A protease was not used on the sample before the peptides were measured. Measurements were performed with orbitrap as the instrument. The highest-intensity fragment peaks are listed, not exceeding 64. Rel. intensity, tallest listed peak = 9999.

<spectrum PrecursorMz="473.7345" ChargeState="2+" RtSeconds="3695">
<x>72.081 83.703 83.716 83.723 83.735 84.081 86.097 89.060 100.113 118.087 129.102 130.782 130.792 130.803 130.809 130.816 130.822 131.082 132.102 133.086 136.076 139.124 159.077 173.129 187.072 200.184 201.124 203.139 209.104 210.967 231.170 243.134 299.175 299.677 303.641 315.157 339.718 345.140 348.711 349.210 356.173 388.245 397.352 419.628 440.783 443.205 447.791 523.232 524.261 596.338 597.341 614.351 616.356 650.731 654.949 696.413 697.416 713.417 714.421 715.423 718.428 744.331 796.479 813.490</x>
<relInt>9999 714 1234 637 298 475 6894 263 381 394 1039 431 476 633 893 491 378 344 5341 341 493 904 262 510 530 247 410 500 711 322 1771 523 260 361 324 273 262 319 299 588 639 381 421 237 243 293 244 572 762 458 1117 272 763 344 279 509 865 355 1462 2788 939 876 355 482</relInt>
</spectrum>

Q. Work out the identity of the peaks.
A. [(132.102, "y1"), (203.139, "y2"), (209.104, "b2"), (356.173, "b3"), (443.205, "b4"), (315.157, "b6^2"), (744.331, "b7"), (524.261, "b5-18"), (159.077, "internal DA-28"), (187.072, "internal DA"), (72.081, "Imm-V"), (86.097, "Imm-L/I")]

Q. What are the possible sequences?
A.
* AHFSVSDAL | 99%

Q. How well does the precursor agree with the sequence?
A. That is an error of -1.2 ppm, since the calculated m/z is 473.7351.